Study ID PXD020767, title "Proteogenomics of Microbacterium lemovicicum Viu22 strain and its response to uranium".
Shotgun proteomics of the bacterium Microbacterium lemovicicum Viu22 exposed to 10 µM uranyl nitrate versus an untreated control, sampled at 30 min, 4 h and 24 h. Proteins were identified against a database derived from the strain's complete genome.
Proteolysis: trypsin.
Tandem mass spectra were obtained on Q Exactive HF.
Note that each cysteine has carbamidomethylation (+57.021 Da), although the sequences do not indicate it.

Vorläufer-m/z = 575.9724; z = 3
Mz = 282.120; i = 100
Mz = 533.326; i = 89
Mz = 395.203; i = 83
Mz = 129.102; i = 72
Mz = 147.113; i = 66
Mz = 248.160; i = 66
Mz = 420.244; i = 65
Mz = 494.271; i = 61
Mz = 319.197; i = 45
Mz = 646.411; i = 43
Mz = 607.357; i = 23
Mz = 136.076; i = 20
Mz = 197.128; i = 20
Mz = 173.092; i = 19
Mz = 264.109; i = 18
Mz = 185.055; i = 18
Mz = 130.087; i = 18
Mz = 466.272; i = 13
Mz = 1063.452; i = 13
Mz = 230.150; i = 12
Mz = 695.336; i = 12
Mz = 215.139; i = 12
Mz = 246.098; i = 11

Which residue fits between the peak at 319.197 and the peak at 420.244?
The observed gap, 101.047, agrees with the residue mass of threonine (T), 101.048.

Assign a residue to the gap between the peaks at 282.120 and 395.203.
The observed gap, 113.083, agrees with the residue mass of leucine or isoleucine (L/I), 113.084.

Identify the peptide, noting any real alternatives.
GSHIVLDNDELLTATK (confidence 0.99)

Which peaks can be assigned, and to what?
- y1, 147.113
- y2, 248.160
- y3, 319.197
- y4, 420.244
- y5, 533.326
- y6, 646.411
- b3, 282.120
- b4, 395.203
- b5, 494.271
- b6, 607.357
- y1-H2O, 129.102
- y1-NH3, 130.087
- y2-H2O, 230.150
- b3-H2O, 264.109
- int(TA), 173.092
- int(LT-H2O), 197.128
- int(LT), 215.139

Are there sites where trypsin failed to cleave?
None.

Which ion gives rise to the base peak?
The identity of the m/z 282.120 peak is b3: the first 3 residues (GSH), charge 1+.